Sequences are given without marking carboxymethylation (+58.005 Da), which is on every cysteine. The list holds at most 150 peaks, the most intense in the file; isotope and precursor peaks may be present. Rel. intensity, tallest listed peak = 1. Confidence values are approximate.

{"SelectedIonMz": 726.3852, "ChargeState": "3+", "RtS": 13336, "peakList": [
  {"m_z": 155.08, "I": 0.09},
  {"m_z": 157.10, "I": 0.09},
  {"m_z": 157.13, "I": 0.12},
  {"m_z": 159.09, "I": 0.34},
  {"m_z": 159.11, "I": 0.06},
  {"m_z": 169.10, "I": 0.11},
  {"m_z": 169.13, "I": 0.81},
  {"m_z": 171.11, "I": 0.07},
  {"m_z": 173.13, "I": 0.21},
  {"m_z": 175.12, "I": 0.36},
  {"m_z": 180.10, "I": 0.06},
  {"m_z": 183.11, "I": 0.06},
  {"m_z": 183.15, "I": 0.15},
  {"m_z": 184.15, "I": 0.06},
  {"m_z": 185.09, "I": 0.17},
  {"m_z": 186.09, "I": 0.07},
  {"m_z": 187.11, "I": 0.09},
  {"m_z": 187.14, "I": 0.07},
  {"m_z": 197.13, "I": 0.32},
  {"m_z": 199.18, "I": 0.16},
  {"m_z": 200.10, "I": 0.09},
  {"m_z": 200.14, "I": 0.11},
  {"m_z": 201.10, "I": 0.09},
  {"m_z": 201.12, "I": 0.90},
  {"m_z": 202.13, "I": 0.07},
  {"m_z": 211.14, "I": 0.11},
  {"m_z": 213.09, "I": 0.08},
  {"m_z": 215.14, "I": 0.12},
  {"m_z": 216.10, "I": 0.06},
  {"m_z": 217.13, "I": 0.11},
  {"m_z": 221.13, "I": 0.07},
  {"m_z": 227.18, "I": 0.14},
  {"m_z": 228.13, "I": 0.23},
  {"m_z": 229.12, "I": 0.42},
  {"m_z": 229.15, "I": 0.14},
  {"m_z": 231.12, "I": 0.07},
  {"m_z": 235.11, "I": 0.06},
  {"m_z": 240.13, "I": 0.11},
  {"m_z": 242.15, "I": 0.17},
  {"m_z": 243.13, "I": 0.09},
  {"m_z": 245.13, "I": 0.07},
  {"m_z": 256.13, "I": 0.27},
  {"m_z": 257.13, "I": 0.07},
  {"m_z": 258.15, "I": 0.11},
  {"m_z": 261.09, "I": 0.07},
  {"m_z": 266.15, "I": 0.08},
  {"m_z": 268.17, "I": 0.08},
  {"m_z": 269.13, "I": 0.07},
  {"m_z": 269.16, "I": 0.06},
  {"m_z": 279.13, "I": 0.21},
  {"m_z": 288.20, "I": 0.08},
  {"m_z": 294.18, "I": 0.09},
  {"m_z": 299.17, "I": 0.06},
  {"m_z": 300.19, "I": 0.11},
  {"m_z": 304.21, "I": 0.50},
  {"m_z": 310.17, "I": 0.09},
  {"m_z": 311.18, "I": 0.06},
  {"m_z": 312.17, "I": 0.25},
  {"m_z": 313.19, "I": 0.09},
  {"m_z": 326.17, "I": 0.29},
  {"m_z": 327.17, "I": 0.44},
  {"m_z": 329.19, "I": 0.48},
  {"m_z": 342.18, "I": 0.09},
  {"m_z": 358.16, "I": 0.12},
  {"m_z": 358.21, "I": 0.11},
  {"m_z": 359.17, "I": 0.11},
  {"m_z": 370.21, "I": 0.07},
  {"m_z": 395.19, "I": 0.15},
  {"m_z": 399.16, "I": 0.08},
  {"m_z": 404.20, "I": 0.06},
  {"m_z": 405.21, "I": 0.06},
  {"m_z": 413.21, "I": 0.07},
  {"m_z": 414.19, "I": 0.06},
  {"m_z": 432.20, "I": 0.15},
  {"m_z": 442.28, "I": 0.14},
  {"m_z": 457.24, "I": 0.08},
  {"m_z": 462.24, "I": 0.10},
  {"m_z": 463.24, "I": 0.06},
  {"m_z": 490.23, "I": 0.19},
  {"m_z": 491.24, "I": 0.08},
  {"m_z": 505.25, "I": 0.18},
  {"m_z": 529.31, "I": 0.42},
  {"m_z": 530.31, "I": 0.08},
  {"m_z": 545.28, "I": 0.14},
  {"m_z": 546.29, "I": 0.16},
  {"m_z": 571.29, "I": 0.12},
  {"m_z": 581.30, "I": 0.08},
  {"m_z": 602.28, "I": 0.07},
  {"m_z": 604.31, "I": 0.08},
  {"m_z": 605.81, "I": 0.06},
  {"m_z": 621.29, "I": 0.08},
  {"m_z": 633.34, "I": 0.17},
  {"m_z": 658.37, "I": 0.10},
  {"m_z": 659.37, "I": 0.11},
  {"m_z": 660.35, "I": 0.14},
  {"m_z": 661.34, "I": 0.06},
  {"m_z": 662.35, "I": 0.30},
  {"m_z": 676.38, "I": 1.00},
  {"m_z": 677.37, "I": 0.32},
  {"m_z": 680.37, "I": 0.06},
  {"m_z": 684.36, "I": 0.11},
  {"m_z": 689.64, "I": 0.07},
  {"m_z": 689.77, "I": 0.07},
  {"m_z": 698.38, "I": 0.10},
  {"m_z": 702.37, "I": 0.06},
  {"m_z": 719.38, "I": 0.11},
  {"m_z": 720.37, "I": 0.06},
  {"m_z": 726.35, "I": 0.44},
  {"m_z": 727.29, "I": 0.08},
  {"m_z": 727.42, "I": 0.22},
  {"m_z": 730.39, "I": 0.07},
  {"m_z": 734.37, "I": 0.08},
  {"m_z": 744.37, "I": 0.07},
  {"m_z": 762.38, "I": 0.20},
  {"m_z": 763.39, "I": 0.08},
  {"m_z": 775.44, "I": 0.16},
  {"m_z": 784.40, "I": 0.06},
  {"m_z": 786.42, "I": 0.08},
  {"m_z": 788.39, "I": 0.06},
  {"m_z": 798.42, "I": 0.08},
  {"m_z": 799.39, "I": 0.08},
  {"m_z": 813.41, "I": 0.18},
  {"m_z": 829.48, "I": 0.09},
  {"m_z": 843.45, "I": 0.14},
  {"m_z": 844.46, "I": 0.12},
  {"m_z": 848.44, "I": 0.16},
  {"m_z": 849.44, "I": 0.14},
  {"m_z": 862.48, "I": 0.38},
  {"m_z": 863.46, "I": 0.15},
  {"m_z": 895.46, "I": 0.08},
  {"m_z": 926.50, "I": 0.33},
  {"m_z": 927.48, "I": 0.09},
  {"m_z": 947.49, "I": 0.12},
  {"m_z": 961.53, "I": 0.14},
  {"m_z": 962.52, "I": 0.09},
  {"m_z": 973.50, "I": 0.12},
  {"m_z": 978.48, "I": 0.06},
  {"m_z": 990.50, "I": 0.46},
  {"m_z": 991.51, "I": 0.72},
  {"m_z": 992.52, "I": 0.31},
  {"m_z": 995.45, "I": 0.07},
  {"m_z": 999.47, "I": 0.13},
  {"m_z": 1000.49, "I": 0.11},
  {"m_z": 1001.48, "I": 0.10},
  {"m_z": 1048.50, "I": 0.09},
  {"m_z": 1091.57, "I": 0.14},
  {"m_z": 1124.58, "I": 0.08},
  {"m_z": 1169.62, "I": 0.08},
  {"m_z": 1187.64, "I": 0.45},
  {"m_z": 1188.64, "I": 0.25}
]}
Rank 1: DLEKPFLM(ox)PVESVFSIPGR, 99%
PTMs: oxidation on M8 | Molecular formula: C100H157N23O29S | Monoisotopic mass: 2176.1238 Da | Mass error: +4.6 ppm | Backbone bonds with an ion: 13 of 18 | Species: Callithrix jacchus | Observed mass: 2176.134 Da | Order taken from the database: D1-L2, K4-L7, P9-V10
Identified fragments:
175.12 → y1
329.19 → y3
442.28 → y4
529.31 → y5
676.38 → y6
775.44 → y7
862.48 → y8
991.51 → y9
1187.64 → y11
229.12 → b2
358.16 → b3
843.45 → b7
990.50 → b8
973.50 → b17(2+)
311.18 → y3-H2O
312.17 → y3-NH3
658.37 → y6-H2O
1169.62 → y11-H2O
926.50 → b8-CH4SO
201.12 → a2
268.17 → int IPG
326.17 → int PVE
358.21 → int PFL
457.24 → int LM(ox)PV
505.25 → int PFLM(ox)
202.13 → a2 isotope
530.31 → y5 isotope
844.46 → b7 isotope
992.52 → y9 isotope
1188.64 → y11 isotope

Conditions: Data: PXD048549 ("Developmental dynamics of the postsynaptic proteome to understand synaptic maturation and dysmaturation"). Organisms in this study: Callithrix jacchus and Mus musculus. Experimental condition: health: normal; time: adult; extract: postsynaptic density fraction. Proteolysis was carried out with trypsin. The measurements used Q Exactive HF-X as the mass spectrometer and HCD for fragmentation.